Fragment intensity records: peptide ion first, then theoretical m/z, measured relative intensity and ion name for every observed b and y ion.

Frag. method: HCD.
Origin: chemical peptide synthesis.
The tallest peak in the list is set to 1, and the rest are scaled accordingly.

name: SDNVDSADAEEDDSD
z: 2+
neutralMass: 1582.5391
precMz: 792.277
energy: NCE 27
peak_mz: [134.045,203.066,221.077,317.109,416.178,451.131,580.173,618.237,689.274,709.216,780.253,804.301,875.338,895.280,1004.380,1053.349,1133.423,1168.376,1363.477]
y: [0.191,0.324,1.000,0.614,0.543,0.169,0.341,0.162,0.404,0.239,0.195,0.310,0.241,0.167,0.295,0.128,0.131,0.130,0.182]
ion: ["y_1","b_2","y_2","b_3","b_4","y_4","y_5","b_6","b_7","y_6","y_7","b_8","b_9","y_8","b_10","y_10","b_11","y_11","b_13"]

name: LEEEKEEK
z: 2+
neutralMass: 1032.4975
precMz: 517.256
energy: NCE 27
peak_mz: [147.113,243.134,276.155,372.177,460.714,533.293,662.336,758.357,791.378,887.399,920.421]
y: [0.134,0.668,0.280,0.127,0.352,0.094,0.162,0.247,1.000,0.114,0.378]
ion: ["y_1","b_2","y_2","b_3","y_7 2+","y_4","y_5","b_6","y_6","b_7","y_7"]

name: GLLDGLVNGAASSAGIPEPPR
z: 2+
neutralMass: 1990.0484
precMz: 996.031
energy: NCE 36
peak_mz: [171.113,175.119,272.172,284.197,369.224,399.224,456.245,569.329,595.320,708.404,765.425,836.462,923.495,1010.527,1081.564,1152.601,1209.622,1323.665,1422.734,1535.818,1592.839,1707.866]
y: [0.156,0.224,0.052,0.035,1.000,0.084,0.137,0.041,0.727,0.027,0.138,0.067,0.109,0.182,0.264,0.103,0.327,0.493,0.239,0.027,0.035,0.028]
ion: ["b_2","y_1","y_2","b_3","y_3","b_4","b_5","b_6","y_5","y_6","y_7","y_8","y_9","y_10","y_11","y_12","y_13","y_14","y_15","y_16","y_17","y_18"]

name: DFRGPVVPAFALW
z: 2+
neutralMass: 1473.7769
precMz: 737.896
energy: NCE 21
peak_mz: [205.097,318.181,389.218,543.790,579.309,635.851,672.346,704.377,771.415,939.505,1086.573,1157.610,1270.694]
y: [0.338,0.211,0.037,0.159,1.000,0.421,0.042,0.232,0.346,0.059,0.086,0.240,0.119]
ion: ["y_1","y_2","y_3","b_10 2+","b_11 2+","b_12 2+","b_6","y_6","b_7","b_9","b_10","b_11","b_12"]

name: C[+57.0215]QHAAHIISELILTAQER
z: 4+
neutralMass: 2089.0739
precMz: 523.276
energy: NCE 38
peak_mz: [175.119,289.096,304.162,353.148,409.690,426.155,432.220,466.232,503.257,509.748,568.230,574.269,596.314,604.305,630.811,705.289,717.389,818.373,931.457,1260.615]
y: [0.583,0.058,0.038,0.427,0.544,0.032,0.290,0.309,0.525,0.192,0.105,0.458,0.126,1.000,0.152,0.510,0.529,0.243,0.151,0.044]
ion: ["y_1","b_2","y_2","b_6 2+","b_7 2+","b_3","y_3","b_8 2+","y_4","b_9 2+","b_5","b_10 2+","b_16 3+","y_5","b_11 2+","b_6","y_6","b_7","b_8","b_11"]

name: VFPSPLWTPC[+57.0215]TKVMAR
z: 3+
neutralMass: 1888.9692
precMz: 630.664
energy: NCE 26
peak_mz: [175.119,247.144,481.749,532.273,625.313,681.855,730.381,773.897,822.423,822.917,962.491,1063.539]
y: [0.043,0.224,0.058,0.070,0.212,0.053,0.752,0.183,0.944,1.000,0.158,0.084]
ion: ["y_1","b_2","y_8 2+","y_9 2+","y_10 2+","y_11 2+","y_12 2+","y_13 2+","y_14 2+","b_14 2+","y_8","y_9"]

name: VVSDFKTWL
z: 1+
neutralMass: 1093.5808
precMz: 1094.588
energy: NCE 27
peak_mz: [199.144,401.203,547.324,548.271,676.366,777.414,963.493]
y: [0.139,0.195,0.253,0.427,0.332,1.000,0.439]
ion: ["b_2","b_4","y_4","b_5","b_6","b_7","b_8"]

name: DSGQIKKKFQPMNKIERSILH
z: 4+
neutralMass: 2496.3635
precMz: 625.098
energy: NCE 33
peak_mz: [156.077,203.066,235.142,260.088,269.161,313.193,377.714,382.245,388.146,414.233,434.256,443.261,446.583,469.277,498.303,501.230,516.795,538.292,544.296,555.325,580.825,580.991,581.991,620.845,623.689,629.351,666.387,669.372,677.039,694.871,704.082,706.049,733.401,743.744,746.768,751.893,754.421,757.420,765.775,781.439,794.786,806.935,815.940,867.505,870.983,872.482,885.515,935.030,995.600,999.078,1115.112]
y: [1.000,0.103,0.026,0.009,0.074,0.016,0.002,0.004,0.098,0.001,0.023,0.035,0.057,0.008,0.013,0.020,0.028,0.008,0.003,0.035,0.058,0.020,0.003,0.148,0.026,0.007,0.044,0.187,0.008,0.007,0.031,0.013,0.009,0.053,0.006,0.005,0.024,0.012,0.032,0.064,0.007,0.023,0.004,0.022,0.018,0.004,0.008,0.016,0.006,0.004,0.005]
ion: ["y_1","b_2","y_4 2+","b_3","y_2","y_5 2+","y_6 2+","y_3","b_4","y_10 3+","y_7 2+","b_8 2+","y_11 3+","y_4","y_8 2+","b_5","b_9 2+","y_13 3+","b_14 3+","y_9 2+","b_10 2+","y_14 3+","b_15 3+","y_10 2+","y_15 3+","b_11 2+","y_16 3+","y_11 2+","b_17 3+","b_12 2+","y_17 3+","b_18 3+","y_12 2+","b_19 3+","y_18 3+","b_13 2+","y_6","b_7","y_19 3+","b_20 3+","y_20 3+","y_13 2+","b_14 2+","y_7","y_14 2+","b_15 2+","b_8","y_15 2+","y_8","y_16 2+","b_19 2+"]

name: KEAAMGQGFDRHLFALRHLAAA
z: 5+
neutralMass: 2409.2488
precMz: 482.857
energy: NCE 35
peak_mz: [161.092,232.129,258.145,294.644,329.182,400.219,443.544,481.238,482.272,485.285,497.616,530.261,531.260,546.639,553.940,565.646,588.281,596.282,608.332,627.339,643.669,664.812,688.407,689.355,721.354,727.050,745.921,750.729,822.494,847.966,964.999,969.563]
y: [0.490,0.040,0.208,0.045,0.235,1.000,0.029,0.020,0.022,0.018,0.013,0.034,0.219,0.019,0.014,0.152,0.140,0.029,0.063,0.113,0.111,0.128,0.043,0.372,0.039,0.068,0.047,0.026,0.105,0.167,0.033,0.106]
ion: ["y_2","y_3","b_2","b_6 2+","b_3","b_4","b_12 3+","b_13 3+","y_5","y_9 2+","y_13 3+","b_14 3+","b_5","y_14 3+","b_15 3+","y_15 3+","b_6","b_11 2+","y_16 3+","y_17 3+","b_17 3+","b_12 2+","y_12 2+","b_18 3+","b_13 2+","b_19 3+","y_13 2+","b_20 3+","y_8","y_15 2+","b_17 2+","y_9"]

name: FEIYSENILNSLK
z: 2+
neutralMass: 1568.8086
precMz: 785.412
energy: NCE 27
peak_mz: [147.113,260.197,277.118,347.229,390.202,461.272,509.282,553.266,574.356,590.814,640.298,647.356,687.440,711.877,769.340,801.483,883.383,930.525,996.467,1017.557,1109.551,1180.621,1223.594,1293.705,1310.626,1422.747,1423.710]
y: [0.032,0.021,1.000,0.064,0.285,0.114,0.003,0.028,0.116,0.026,0.010,0.049,0.035,0.002,0.006,0.091,0.008,0.095,0.016,0.364,0.006,0.383,0.003,0.152,0.003,0.011,0.007]
ion: ["y_1","y_2","b_2","y_3","b_3","y_4","y_9 2+","b_4","y_5","y_10 2+","b_5","y_11 2+","y_6","y_12 2+","b_6","y_7","b_7","y_8","b_8","y_9","b_9","y_10","b_10","y_11","b_11","y_12","b_12"]

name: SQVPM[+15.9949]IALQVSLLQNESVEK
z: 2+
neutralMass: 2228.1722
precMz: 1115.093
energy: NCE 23
peak_mz: [147.113,216.098,276.155,315.166,375.224,462.256,559.254,591.298,672.339,705.341,743.376,833.400,856.460,946.484,958.014,984.518,1007.548,1059.568,1083.587,1146.600,1170.619,1245.668,1283.703,1373.727,1396.787,1486.811,1557.848]
y: [0.009,0.040,0.027,0.047,0.012,0.032,0.012,0.011,0.055,0.050,0.069,0.081,0.070,0.072,1.000,0.048,0.124,0.036,0.144,0.138,0.010,0.081,0.025,0.067,0.014,0.038,0.047]
ion: ["y_1","b_2","y_2","b_3","y_3","y_4","b_5","y_5","b_6","y_6","b_7","y_7","b_8","y_8","y_17 2+","b_9","y_18 2+","y_9","b_10","y_10","b_11","y_11","b_12","y_12","b_13","y_13","y_14"]

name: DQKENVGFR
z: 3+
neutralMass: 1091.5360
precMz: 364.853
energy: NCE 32
peak_mz: [161.597,175.119,244.093,322.187,379.209,425.233,478.277,592.320,721.363]
y: [0.021,0.361,0.094,0.188,1.000,0.026,0.112,0.086,0.100]
ion: ["y_2 2+","y_1","b_2","y_2","y_3","y_7 2+","y_4","y_5","y_6"]

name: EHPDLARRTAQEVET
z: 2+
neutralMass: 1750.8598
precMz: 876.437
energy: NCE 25
peak_mz: [267.109,479.188,538.783,637.347,638.331,702.853,743.386,752.387,811.916,816.908,819.411,933.464,975.512,1273.686]
y: [0.085,0.090,0.025,0.304,0.029,0.136,0.182,0.048,1.000,0.313,0.017,0.018,0.017,0.074]
ion: ["b_2","b_4","b_9 2+","y_11 2+","b_11 2+","b_12 2+","y_13 2+","b_13 2+","y_14 2+","b_14 2+","b_7","y_8","b_8","y_11"]

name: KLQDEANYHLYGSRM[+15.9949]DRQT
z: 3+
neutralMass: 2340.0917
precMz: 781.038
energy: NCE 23
peak_mz: [120.066,242.186,370.245,404.225,485.272,614.314,690.328,760.362,771.860,828.881,864.400,928.921,969.444,986.434,1050.464,1099.517,1107.006]
y: [0.015,0.090,0.060,0.088,0.077,0.030,0.042,1.000,0.103,0.033,0.138,0.172,0.061,0.201,0.416,0.120,0.188]
ion: ["y_1","b_2","b_3","y_3","b_4","b_5","y_11 2+","b_13 2+","y_12 2+","y_13 2+","y_14 2+","y_15 2+","b_16 2+","y_16 2+","y_17 2+","b_9","y_18 2+"]